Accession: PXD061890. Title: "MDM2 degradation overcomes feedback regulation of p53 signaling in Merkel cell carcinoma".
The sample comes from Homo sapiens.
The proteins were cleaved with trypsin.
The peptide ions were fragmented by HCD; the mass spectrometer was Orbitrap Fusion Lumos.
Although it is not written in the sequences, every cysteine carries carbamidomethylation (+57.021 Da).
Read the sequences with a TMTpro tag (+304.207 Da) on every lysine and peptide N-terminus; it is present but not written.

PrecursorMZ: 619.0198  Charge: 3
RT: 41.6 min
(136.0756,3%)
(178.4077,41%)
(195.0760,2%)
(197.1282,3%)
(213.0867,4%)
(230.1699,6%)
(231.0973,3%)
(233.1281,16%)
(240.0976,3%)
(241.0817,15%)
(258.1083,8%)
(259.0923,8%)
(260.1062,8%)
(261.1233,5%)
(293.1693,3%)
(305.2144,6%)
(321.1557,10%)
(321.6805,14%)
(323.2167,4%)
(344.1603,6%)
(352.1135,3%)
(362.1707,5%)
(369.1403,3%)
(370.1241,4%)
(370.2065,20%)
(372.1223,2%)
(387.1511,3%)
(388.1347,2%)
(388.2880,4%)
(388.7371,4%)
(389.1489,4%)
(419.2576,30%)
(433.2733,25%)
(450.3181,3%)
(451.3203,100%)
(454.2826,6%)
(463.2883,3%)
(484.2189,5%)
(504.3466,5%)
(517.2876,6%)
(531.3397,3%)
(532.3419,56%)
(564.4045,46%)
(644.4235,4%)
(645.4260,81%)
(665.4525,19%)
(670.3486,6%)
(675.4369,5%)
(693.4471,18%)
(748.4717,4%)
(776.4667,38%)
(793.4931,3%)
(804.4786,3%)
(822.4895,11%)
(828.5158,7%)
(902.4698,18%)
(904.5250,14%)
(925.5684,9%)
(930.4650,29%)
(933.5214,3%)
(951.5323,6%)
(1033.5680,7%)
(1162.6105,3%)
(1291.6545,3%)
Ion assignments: 451.3203 [y1 +K]; 564.4045 [y2 +I]; 693.4471 [y3 +E]; 822.4895 [y4 +E]; 951.5323 [y5 +E]; 433.2733 [b1 +Q]; 532.3419 [b2 +V]; 645.4260 [b3 +L]; 776.4667 [b4 +M]; 904.5250 [b5 +Q]; 1033.5680 [b6 +E]; 1162.6105 [b7 +E]; 1291.6545 [b8 +E]; 675.4369 [y3-H2O]; 804.4786 [y4-H2O]; 933.5214 [y5-H2O]; 504.3466 [a2]; 748.4717 [a4]; 231.0973 [internal-EE-CO]; 240.0976 [internal-QE-H2O]; 241.0817 [internal-EE-H2O]; 258.1083 [internal-QE]; 259.0923 [internal-EE]; 260.1062 [internal-MQ]; 369.1403 [internal-QEE-H2O]; 370.1241 [internal-EEE-H2O]; 387.1511 [internal-QEE]; 388.1347 [internal-EEE]; 389.1489 [internal-MQE]; 305.2144 [intact tag]
Rank 1: QVLMQEEEIK
Reliability: confident
Theoretical neutral mass: 1854.0418 Da
Mass error: -2.3 ppm
Share of listed intensity explained: 62%
Protein match: Pericentrin (PCNT, O95613)
Residues: 1556-1565
Taxon: Homo sapiens
Neutral mass: 1854.038 Da